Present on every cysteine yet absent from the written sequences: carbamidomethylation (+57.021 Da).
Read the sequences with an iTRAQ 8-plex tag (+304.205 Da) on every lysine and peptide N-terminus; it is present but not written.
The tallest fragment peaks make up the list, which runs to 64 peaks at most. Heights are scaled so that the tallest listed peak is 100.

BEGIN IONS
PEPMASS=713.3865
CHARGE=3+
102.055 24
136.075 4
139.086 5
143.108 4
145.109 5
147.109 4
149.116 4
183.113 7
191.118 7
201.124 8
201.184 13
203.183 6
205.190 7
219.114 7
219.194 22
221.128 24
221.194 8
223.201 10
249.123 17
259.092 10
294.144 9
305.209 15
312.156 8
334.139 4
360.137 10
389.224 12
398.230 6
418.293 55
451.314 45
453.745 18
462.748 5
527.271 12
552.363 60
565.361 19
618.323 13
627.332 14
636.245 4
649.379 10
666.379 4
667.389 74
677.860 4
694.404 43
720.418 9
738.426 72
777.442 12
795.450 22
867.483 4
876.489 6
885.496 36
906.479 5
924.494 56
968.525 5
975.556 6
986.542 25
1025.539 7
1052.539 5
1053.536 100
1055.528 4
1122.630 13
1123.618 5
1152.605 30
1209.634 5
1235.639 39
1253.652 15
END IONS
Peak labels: 1053.536 [b6], 667.389 [y3], 738.426 [y4], 552.363 [y2], 924.494 [b5], 418.293 [b1], 451.314 [y1], 694.404 [b3], 1235.639 [b8-H2O], 885.496 [y5], 1152.605 [b7], 986.542 [y6], 221.128 [TF-CO internal], 102.055 [E immonium], 795.450 [b4], 565.361 [b2], 249.123 [TF internal], 305.209 [whole tag], 1253.652 [b8], 777.442 [b4-H2O], 360.137 [ETQ[+0.9840] internal], 259.092 [Q[+0.9840]E internal], 649.379 [y3-H2O], 720.418 [y4-H2O], 201.124 [VT internal], 1025.539 [a6], 183.113 [VT-H2O internal], 906.479 [b5-H2O], 968.525 [y6-H2O], 334.139 [FAD internal], 867.483 [y5-H2O]
Ranked matches:
1) IFETQ[+0.9840]EVTFADTK (almost certain)
Modifications: deamidation on Q5
Theoretical neutral mass: 2137.1404 Da
Mass error: -1.3 ppm
Backbone bonds with an ion: 12 of 12
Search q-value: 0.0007
Neutral mass: 2137.138 Da

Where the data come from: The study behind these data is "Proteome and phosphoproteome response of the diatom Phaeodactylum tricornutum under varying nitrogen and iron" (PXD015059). Derived from Phaeodactylum tricornutum. The protein sample was treated with trypsin for digestion. The peptides were measured on LTQ Orbitrap Velos.